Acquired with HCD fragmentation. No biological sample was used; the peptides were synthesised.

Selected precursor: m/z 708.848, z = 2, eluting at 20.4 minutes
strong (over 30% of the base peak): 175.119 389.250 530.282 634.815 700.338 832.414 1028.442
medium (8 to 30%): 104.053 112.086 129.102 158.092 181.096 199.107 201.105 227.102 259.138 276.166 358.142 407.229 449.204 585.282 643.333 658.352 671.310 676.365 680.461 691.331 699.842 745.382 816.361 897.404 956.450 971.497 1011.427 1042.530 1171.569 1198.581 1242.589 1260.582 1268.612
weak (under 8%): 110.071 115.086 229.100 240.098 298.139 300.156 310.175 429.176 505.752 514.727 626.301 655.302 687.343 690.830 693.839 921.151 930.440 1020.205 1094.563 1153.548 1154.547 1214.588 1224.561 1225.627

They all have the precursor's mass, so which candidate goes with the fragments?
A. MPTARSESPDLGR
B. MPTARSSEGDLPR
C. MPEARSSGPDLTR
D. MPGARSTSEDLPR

C = MPEARSSGPDLTR.

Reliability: almost certain, 99%
Peaks accounted for: y1 +R at 175.119, y2 +T at 276.166, y3 +L at 389.250, y6 +GPD at 658.352, y7 +S at 745.382, y8 +S at 832.414, y10 2+ +AR at 530.282, y12 2+ +PE at 643.333, b2 +MP at 229.100, b3 +E at 358.142, b4 +A at 429.176, b5 +R at 585.282, b8 +SSG at 816.361, b10 +PD at 1028.442, b10 2+ at 514.727, b12 +LT at 1242.589, y1-NH3 at 158.092, y2-NH3 at 259.138, y9-NH3 at 971.497, y10-NH3 at 1042.530, y11-NH3 at 1171.569, y12-NH3 at 1268.612, y12-NH3 2+ at 634.815, b10-NH3 at 1011.427, b12-H2O at 1224.561, a2 at 201.105, a12 at 1214.588, precursor-H2O 2+ at 699.842, precursor-NH3 2+ at 700.338, internal PE-CO at 199.107, internal PE at 227.102, internal PEA at 298.139, imm M at 104.053, imm R-NH3 at 112.086